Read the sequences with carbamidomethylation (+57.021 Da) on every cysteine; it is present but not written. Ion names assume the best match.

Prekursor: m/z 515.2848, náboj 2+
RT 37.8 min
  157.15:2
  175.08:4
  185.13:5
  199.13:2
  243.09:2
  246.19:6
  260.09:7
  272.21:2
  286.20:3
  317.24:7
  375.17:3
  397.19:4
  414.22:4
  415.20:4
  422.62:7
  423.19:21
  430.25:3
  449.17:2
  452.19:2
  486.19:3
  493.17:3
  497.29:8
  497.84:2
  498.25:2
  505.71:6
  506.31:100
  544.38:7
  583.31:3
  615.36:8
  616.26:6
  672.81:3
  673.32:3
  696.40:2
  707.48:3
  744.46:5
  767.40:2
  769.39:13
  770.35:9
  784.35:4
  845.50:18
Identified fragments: y1 = 175.08, y2 = 246.19, y3 = 317.24, y4 = 430.25, y5 = 544.38, y6 = 615.36, y7 = 744.46, y8 = 845.50, y8(2+) = 423.19, b2 = 185.13, b3 = 286.20, b5 = 486.19, b8 = 784.35, b4-H2O = 397.19, b6-NH3 = 583.31, b7-NH3 = 696.40, b8-NH3 = 767.40, precursor-H2O(2+) = 506.31
Assignment: LATEANLAAR, near certain
Mods: none
Precursor error: -6.2 ppm
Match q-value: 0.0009
Order not shown by the fragments: L1-A2

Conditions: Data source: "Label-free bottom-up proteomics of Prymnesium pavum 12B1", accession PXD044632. Sample origin: Prymnesium parvum. Experimental condition: strain: 12B1; material: lyophilized cell pellet; extract: tryptic peptides (urea/SDS lysate). Proteins were cut into peptides with trypsin. Tandem mass spectra were obtained on Orbitrap Fusion by means of CID fragmentation. Fragment m/z values are accurate only to about 0.5.